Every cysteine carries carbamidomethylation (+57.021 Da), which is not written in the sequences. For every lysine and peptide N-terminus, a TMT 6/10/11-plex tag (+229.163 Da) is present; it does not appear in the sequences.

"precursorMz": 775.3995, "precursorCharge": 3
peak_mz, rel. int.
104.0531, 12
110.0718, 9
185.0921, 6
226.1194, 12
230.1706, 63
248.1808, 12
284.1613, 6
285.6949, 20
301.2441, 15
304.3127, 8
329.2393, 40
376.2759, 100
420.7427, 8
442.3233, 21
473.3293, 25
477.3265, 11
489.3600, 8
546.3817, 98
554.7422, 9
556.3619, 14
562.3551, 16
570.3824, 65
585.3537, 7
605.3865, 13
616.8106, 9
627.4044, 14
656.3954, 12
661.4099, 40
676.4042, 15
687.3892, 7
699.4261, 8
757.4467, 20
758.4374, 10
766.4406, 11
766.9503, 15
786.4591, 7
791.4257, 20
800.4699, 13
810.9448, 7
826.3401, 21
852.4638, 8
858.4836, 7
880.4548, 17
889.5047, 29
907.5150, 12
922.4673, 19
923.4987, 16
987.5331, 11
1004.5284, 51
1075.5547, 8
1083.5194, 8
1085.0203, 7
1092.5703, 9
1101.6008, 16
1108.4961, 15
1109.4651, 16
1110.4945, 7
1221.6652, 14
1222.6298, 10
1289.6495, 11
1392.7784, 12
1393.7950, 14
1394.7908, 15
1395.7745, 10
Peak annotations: 376.2759 = y1 | 562.3551 = y2 | 676.4042 = y3 | 791.4257 = y4 | 922.4673 = y5 | 1092.5703 = y7 | 329.2393 = b1 | 585.3537 = b3 | 656.3954 = b4 | 757.4467 = b5 | 858.4836 = b6 | 987.5331 = b7 | 1289.6495 = b10 | 1075.5547 = y7-NH3 | 301.2441 = a1 | 104.0531 = Imm-M | 230.1706 = cleaved tag
Best match: VQQATTENMGLMDNWK, probability 0.99
Precursor mass error: +2.6 ppm; Share of listed intensity explained: 33%; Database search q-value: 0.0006; Protein: CAP-Gly domain-containing linker protein 2 (Clip2, O55156); Location: 600-615; Taxon: Rattus norvegicus; Order not shown by the fragments: N8-M9
Probable second peptide in the scan: VINAFDDGLK (2+, m/z 775.46): 442.3233 = b2 | 489.3600 = y2 | 546.3817 = y3 | 627.4044 = b4 | 661.4099 = y4 | 889.5047 = b6 | 1004.5284 = b7 | 1221.6652 = y9

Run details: Sample from Rattus norvegicus. The sample: material: adenohypophysis; multiplexed conditions: negative control and GnRH (gonadorelin) treated. Digestion was done with trypsin. Fragmentation was carried out by HCD, with Q Exactive HF as the instrument.